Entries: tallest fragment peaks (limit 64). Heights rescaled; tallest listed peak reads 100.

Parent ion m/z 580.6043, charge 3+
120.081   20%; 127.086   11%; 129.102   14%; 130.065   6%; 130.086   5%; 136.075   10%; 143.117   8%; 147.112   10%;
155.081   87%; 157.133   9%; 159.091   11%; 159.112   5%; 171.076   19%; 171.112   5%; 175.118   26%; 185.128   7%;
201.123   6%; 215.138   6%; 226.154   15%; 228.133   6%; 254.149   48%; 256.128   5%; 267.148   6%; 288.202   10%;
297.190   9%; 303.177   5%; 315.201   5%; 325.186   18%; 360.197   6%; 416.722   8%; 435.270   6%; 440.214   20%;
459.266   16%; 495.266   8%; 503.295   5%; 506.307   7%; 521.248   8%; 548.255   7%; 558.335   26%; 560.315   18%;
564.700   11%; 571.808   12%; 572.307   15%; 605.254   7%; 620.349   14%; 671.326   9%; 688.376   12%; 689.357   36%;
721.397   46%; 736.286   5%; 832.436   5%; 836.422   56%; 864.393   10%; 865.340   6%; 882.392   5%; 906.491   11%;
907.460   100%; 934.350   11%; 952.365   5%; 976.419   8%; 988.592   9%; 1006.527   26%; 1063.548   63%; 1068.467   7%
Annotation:
ion	m/z
y1 +R	175.118
y2 +Q	303.177
y4 +SI	503.295
y5 +G	560.315
y6 +Q(+0.98)	689.357
b6	605.254
b8 +ME	865.340
b9 +S	952.365
b9-H2O	934.350
Imm-F	120.081
Putative peptide: FPSASDMESVQ(+0.98)GSIQR (about even) / FPSASDMESVQGSIQR as its M+1 isotope (about even)
The 1 Da shift has two readings: isotope or deamidation.

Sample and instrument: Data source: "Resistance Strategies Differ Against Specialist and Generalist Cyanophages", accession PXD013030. Sample details: organism: Synechococcus; treatment: cyanophage infection. Protein cleavage by trypsin. Instrument and fragmentation method: Q Exactive, HCD.